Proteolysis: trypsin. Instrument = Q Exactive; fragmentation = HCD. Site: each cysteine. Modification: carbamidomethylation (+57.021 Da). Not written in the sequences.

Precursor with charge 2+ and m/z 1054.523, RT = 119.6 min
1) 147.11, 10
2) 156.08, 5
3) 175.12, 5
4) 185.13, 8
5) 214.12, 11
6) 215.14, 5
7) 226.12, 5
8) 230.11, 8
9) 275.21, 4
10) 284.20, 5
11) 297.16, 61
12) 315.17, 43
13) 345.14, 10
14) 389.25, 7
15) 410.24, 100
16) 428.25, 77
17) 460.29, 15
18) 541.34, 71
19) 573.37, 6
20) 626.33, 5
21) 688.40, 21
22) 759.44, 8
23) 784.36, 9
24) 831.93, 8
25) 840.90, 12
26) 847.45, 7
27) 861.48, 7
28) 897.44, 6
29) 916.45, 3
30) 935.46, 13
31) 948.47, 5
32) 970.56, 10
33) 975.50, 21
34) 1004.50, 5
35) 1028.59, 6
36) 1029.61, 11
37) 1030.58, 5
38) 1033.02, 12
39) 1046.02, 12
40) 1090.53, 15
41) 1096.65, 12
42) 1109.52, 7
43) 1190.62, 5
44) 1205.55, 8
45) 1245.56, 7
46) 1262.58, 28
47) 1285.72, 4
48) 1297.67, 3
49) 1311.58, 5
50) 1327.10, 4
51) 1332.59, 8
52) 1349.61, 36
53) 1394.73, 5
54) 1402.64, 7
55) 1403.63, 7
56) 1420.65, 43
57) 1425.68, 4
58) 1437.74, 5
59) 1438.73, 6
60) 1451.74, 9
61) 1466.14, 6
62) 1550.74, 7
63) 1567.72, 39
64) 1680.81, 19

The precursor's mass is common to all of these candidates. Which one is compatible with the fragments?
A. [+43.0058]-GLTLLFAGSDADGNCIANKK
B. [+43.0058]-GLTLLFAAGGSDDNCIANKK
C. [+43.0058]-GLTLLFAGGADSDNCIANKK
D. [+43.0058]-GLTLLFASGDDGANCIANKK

Candidate D.

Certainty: highly likely
Interpreted peaks: 147.11 y1, 275.21 y2, 389.25 y3, 460.29 y4, 573.37 y5, 847.45 y7, 975.50 y9, 1090.53 y10, 1205.55 y11, 1262.58 y12, 1349.61 y13, 1420.65 y14, 1567.72 y15, 784.36 y15(2+), 1680.81 y16, 840.90 y16(2+), 897.44 y17(2+), 1004.50 y19(2+), 214.12 b2, 315.17 b3, 428.25 b4, 541.34 b5, 688.40 b6, 759.44 b7, 1245.56 y12-17, 1332.59 y13-17, 1402.64 y14-18, 1403.63 y14-17, 297.16 b3-18, 410.24 b4-18, 1046.02 prec-17(2+), 185.13 internal IA, 215.14 internal LT